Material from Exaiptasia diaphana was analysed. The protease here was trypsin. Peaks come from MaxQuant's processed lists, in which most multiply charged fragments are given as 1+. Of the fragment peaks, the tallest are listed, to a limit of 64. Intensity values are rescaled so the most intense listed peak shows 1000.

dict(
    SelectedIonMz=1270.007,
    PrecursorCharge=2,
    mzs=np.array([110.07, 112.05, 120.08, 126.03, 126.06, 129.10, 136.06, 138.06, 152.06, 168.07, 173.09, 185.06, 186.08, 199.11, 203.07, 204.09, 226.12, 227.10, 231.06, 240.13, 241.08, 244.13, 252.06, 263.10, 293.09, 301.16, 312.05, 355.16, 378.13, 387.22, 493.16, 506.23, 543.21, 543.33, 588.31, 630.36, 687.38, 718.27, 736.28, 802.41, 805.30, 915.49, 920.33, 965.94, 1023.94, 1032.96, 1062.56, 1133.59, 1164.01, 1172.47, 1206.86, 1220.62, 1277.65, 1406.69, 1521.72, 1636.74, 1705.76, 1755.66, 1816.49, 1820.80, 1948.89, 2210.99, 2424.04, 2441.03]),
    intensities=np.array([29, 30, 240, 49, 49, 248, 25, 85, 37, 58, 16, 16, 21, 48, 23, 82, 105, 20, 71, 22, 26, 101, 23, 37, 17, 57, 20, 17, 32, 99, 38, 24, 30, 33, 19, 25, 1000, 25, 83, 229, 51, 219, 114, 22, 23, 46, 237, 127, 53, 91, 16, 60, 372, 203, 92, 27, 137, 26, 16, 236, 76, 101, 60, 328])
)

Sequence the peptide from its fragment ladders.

Precursor (2+) at m/z 1270.007: neutral mass 2537.999 Da.

y ladder, starting at 19.018 for water plus a proton, read from the C-terminus:
y 387.22: +368.20 = an unresolved gap
y 543.33: +156.11 = R
y 630.36: +87.03 = S
y 687.38: +57.02 = G
y 802.41: +115.03 = D
y 915.49: +113.08 = L/I
y 1062.56: +147.07 = F
y 1133.59: +71.03 = A
y 1220.62: +87.03 = S
y 1277.65: +57.03 = G
y 1406.69: +129.04 = E
y 1521.72: +115.03 = D
y 1636.74: +115.02 = D
From the final y ion to the whole peptide (MH+): 902.27 = an unresolved gap

b ladder, read from the N-terminal end, beginning with a proton (1.007):
b2 231.06: +230.05 = maybe D + D
b3 378.13: +147.07 = F
b4 493.16: +115.03 = D
b6 736.28: +243.12 = tentatively D + K, or G + W, or R + S, order unknown

Across the two ladders, b 736.28 to the complement of y 1636.74: 166.99 = S(+79.97)

Putting the steps together: [230.05]FD[243.12]S(ph)DDEGSAFLDGSR[368.20]. This is not a full sequence. Each L may be isoleucine.

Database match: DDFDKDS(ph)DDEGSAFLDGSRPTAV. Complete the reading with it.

The gap of 230.05 is DD, calculated 230.054.
The gap of 243.12 is KD, calculated 243.122.
The gap of 368.20 is PTAV, calculated 368.206.
Peptide mass: 2538.007 Da (calculated).

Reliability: 0.99
Interpreted peaks:
* 387.22 = y4
* 543.33 = y5
* 630.36 = y6
* 687.38 = y7
* 802.41 = y8
* 915.49 = y9
* 1062.56 = y10
* 1133.59 = y11
* 1220.62 = y12
* 1277.65 = y13
* 1406.69 = y14
* 1521.72 = y15
* 1636.74 = y16
* 1023.94 = y19(2+)
* 231.06 = b2
* 378.13 = b3
* 493.16 = b4
* 736.28 = b6
* 1705.76 = y17-98
* 1820.80 = y18-98
* 1948.89 = y19-98
* 2210.99 = y21-98
* 718.27 = b6-18
* 805.30 = b7-98
* 920.33 = b8-98
* 203.07 = a2
* 173.09 = int(TA)
* 199.11 = int(PT)
* 244.13 = int(DK)
* 263.10 = int(DF)
* 301.16 = int(GSR)
* 506.23 = int(DFDK)
* 120.08 = imm F